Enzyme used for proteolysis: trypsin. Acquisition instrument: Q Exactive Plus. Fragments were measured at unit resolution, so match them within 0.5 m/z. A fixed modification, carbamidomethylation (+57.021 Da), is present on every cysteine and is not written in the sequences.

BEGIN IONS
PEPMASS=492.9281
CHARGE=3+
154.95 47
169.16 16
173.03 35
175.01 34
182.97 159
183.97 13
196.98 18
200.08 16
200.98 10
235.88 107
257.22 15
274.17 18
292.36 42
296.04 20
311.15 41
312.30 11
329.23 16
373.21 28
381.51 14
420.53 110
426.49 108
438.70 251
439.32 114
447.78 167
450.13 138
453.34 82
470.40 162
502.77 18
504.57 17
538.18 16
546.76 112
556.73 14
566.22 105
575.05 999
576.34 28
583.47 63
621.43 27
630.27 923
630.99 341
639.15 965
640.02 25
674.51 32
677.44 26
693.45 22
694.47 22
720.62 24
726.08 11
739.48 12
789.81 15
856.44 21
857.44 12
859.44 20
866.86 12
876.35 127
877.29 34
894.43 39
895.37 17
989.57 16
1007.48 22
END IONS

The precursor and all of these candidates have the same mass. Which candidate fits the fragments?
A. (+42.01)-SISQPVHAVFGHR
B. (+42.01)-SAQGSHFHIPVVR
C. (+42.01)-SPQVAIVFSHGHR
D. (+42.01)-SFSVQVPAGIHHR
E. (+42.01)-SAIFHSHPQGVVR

Option B: (+42.01)-SAQGSHFHIPVVR.

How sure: probable
Annotated peaks: 175.01 y1 +R, 373.21 y3 +VV, 470.40 y4 +P, 235.88 y4 2+, 583.47 y5 +I, 292.36 y5 2+, 720.62 y6 +H, 546.76 y9 2+ +SHF, 575.05 y10 2+ +G, 639.15 y11 2+ +Q, 426.49 y11 3+, 674.51 y12 2+ +A, 450.13 y12 3+, 894.43 b8, 447.78 b8 2+, 1007.48 b9 +I, 453.34 y4-NH3, 420.53 y11-H2O 3+, 182.97 b2-H2O, 311.15 b3-H2O, 876.35 b8-H2O, 438.70 b8-H2O 2+, 173.03 a2, 630.27 y11-H2O 2+ or y11-NH3 2+, 877.29 b8-H2O iso1, 895.37 b8 iso1